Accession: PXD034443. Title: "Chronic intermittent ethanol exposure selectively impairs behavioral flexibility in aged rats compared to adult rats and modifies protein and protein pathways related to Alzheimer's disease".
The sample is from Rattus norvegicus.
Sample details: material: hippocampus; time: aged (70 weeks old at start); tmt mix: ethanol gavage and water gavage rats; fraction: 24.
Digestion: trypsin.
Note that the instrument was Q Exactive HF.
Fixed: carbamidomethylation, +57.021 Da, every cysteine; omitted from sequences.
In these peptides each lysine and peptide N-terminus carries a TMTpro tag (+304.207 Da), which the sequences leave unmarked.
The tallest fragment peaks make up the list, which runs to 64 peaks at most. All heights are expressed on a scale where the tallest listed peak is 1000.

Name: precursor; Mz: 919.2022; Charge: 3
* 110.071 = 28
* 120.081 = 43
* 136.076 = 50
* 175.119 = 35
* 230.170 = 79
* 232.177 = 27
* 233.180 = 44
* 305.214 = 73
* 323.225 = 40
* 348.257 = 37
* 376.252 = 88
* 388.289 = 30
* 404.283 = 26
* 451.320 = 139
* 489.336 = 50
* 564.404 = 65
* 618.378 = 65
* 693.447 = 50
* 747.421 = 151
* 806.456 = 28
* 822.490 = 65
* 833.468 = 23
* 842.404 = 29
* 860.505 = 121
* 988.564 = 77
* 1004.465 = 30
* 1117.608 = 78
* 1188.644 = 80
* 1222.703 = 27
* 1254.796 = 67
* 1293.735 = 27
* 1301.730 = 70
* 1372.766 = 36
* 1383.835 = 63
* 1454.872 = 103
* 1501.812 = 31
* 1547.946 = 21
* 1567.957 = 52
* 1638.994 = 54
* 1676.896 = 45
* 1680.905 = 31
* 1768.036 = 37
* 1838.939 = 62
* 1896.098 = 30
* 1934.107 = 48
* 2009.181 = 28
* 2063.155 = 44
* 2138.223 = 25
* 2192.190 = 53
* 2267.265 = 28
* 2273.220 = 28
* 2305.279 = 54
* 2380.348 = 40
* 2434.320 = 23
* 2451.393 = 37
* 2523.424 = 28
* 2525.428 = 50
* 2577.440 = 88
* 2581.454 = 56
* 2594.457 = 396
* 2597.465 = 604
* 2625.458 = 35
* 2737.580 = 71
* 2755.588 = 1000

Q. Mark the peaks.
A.
- 2755.588: precursor
- 747.421: b(4)
- 451.320: y(1)
- 860.505: b(5)
- 1454.872: y(7)
- 376.252: b(1)
- 1188.644: b(8)
- 1117.608: b(7)
- 988.564: b(6)
- 305.214: whole tag
- 1301.730: b(9)
- 1254.796: y(5)
- 618.378: b(3)
- 822.490: y(4)
- 564.404: y(2)
- 1383.835: y(6)
- 1638.994: y(9)
- 2305.279: b(15)
- 2192.190: b(14)
- 1567.957: y(8)
- 489.336: b(2)
- 693.447: y(3)
- 1934.107: b(12)
- 2063.155: b(13)
- 2380.348: y(15)
- 1768.036: y(10)
- 348.257: a(1)
- 1372.766: b(10)
- 1501.812: b(11)
- 1896.098: y(11)
- 2009.181: y(12)
- 2267.265: y(14)
- 2138.223: y(13)

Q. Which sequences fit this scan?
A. ALEELQEALAEKEELK
Conf.: 99%
Close rivals: none in contention

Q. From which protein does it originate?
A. Hook microtubule-tethering protein 1 (Hook1, A0ABK0LH30), residues 188 to 203 (shared; other genes: 1).